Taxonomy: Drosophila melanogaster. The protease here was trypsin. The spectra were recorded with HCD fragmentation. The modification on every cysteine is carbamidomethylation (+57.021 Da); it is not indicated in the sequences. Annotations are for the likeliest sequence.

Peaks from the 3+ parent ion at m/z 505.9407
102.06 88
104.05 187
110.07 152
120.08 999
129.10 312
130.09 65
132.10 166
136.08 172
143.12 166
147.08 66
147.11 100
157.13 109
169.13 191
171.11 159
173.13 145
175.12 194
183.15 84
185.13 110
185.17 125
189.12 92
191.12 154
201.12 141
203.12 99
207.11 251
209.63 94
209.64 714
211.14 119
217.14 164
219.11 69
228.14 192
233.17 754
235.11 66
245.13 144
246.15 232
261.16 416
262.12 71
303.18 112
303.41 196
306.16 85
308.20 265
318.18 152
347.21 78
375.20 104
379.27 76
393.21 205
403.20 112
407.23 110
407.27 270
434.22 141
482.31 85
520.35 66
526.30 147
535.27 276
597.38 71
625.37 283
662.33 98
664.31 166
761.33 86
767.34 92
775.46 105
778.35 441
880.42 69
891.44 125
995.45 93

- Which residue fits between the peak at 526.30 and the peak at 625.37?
  The observed gap, 99.07, agrees with the residue mass of valine (V), 99.07.

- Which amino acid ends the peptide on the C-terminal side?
  Arginine [R].

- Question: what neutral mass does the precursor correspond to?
  1514.800 Da; that is (m/z − 1.00728) times 3.

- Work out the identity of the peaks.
  175.12 y1 +R, 306.16 y2 +M, 434.22 y3 +Q, 535.27 y4 +T, 664.31 y5 +E, 778.35 y6 +N, 891.44 y7 +I, 219.11 b2 +FA, 526.30 b5 +PPL, 625.37 b6 +V, 761.33 y6-NH3, 191.12 a2, 597.38 a6, 308.20 int PPL, 407.27 int PPLV, 520.35 int PPLVI, 102.06 imm. E, 104.05 imm. M, 120.08 imm. F

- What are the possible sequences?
  FAPPLVINETQMR (prob. 99%)

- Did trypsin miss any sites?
  None were missed.

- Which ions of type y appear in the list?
  y1, y2, y3, y4, y5, y6 and y7.